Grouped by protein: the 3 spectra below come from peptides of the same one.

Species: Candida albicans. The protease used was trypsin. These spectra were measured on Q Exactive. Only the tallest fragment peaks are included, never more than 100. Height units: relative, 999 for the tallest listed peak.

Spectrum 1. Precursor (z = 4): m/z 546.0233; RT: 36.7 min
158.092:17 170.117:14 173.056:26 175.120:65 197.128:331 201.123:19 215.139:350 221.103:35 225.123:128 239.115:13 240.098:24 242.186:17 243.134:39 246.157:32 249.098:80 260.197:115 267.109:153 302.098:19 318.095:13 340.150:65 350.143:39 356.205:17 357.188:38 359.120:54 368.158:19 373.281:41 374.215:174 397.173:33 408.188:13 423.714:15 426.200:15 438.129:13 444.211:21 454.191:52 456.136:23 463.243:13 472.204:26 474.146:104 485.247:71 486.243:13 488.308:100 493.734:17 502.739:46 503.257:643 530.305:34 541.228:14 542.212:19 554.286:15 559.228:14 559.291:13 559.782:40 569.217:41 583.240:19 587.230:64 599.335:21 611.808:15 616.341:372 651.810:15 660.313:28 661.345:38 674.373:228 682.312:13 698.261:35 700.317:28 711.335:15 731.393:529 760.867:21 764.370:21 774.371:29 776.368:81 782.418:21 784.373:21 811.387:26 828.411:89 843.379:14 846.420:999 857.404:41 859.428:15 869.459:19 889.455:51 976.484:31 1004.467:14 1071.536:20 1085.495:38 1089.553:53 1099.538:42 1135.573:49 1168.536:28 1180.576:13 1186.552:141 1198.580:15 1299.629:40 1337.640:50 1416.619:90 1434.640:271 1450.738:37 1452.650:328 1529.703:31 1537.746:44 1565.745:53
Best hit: EHTGGKHQFISDDLLEQAR
Confidence: near certain, 99%
Peak assignments: 175.120 [y1], 246.157 [y2], 374.215 [y3], 503.257 [y4], 616.341 [y5], 267.109 [b2], 368.158 [b3], 1135.573 [b10], 611.808 [b11++], 1337.640 [b12], 1452.650 [b13], 1565.745 [b14], 158.092 [y1-NH3], 357.188 [y3-NH3], 485.247 [y4-H2O], 356.205 [y6-H2O++], 249.098 [b2-H2O], 350.143 [b3-H2O], 857.404 [b8-H2O], 1004.467 [b9-H2O], 502.739 [b9-H2O++], 559.291 [b10-H2O++], 559.782 [b10-NH3++], 660.313 [b12-H2O++], 1434.640 [b13-H2O], 774.371 [b14-H2O++], 239.115 [a2], 1537.746 [a14], 318.095 [int. SDD]
Likely co-fragmented peptide: EIDGGEDILK (2+), giving 243.134 [b2], 260.197 [y2], 373.281 [y3], 472.204 [b5], 488.308 [y4], 674.373 [y6], 731.393 [y7], 846.420 [y8]

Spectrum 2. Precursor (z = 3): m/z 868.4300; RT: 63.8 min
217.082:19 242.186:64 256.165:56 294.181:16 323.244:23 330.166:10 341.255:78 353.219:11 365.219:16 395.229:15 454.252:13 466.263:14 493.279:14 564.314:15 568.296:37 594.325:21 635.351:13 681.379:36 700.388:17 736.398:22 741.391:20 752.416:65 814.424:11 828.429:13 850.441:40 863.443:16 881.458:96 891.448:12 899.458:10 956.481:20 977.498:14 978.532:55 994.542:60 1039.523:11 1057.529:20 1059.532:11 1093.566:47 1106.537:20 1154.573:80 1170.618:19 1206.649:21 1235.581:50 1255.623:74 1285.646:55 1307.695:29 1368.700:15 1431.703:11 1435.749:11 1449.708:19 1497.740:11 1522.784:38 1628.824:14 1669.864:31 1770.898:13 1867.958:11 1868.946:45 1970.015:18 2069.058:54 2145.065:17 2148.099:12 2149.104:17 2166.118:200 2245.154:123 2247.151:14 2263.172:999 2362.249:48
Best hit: SELEKLNYEELTC[Carbamidomethyl]LEAINHAAR
Confidence: near certain, 99%
Peak assignments: 454.252 [y4], 568.296 [y5], 681.379 [y6], 752.416 [y7], 881.458 [y8], 994.542 [y9], 1154.573 [y10], 1255.623 [y11], 1368.700 [y12], 1497.740 [y13], 2145.065 [y18], 217.082 [b2], 330.166 [b3], 700.388 [b6], 814.424 [b7], 977.498 [b8], 1106.537 [b9], 1235.581 [b10], 1449.708 [b12], 863.443 [y8-H2O], 1431.703 [b12-H2O]
Likely co-fragmented peptide: LKVPPSIAQFSQTLDKNTAAQAFK (3+), giving 242.186 [b2], 294.181 [y2], 341.255 [b3], 365.219 [y3], 493.279 [y4], 564.314 [y5], 635.351 [y6], 736.398 [y7], 850.441 [y8], 978.532 [y9], 1093.566 [y10], 1206.649 [y11], 1307.695 [y12], 1435.749 [y13], 1522.784 [y14], 1669.864 [y15], 1868.946 [y17], 2069.058 [y19], 2166.118 [y20], 2263.172 [y21], 2362.249 [y22]

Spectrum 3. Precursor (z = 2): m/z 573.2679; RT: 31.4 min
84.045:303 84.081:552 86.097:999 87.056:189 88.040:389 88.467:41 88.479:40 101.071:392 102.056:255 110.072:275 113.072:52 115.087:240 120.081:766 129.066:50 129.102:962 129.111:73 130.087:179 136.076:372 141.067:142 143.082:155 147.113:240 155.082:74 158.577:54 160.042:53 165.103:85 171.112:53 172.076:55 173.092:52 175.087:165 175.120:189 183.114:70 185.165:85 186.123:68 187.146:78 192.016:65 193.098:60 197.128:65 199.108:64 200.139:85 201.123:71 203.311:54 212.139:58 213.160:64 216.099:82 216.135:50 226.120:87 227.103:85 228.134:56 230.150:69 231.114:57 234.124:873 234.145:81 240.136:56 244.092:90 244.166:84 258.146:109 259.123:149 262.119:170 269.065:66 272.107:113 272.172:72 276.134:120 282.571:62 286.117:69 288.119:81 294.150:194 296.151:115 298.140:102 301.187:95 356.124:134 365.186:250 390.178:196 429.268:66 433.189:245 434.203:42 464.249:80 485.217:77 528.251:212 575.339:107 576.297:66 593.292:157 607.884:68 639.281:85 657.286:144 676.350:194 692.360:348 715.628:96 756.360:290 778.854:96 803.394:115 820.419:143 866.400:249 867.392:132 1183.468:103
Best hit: NFQVEYAM[Oxidation]K
Confidence: near certain, 99%
Peak assignments: 147.113 [y1], 294.150 [y2], 365.186 [y3], 528.251 [y4], 657.286 [y5], 756.360 [y6], 262.119 [b2], 390.178 [b3], 129.102 [y1-H2O], 130.087 [y1-NH3], 230.150 [y2-CH4SO], 301.187 [y3-CH4SO], 464.249 [y4-CH4SO], 593.292 [y5-CH4SO], 639.281 [y5-H2O], 692.360 [y6-CH4SO], 820.419 [y7-CH4SO], 867.392 [y7-NH3], 434.203 [y7-NH3++], 87.056 [a1], 234.124 [a2], 84.045 [immonium E-H2O], 84.081 [immonium K-NH3], 101.071 [immonium Q], 102.056 [immonium E], 120.081 [immonium F], 136.076 [immonium Y]

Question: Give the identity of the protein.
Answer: Proteasome subunit alpha type (PRE10, A0A1D8PQW1).

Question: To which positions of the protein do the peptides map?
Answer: NFQVEYAMK (21-29), SELEKLNYEELTCLEAINHAAR (176-197), EHTGGKHQFISDDLLEQAR (221-239).

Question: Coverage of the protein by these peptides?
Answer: The sequence coverage is 50 of 266 residues, equal to 19%.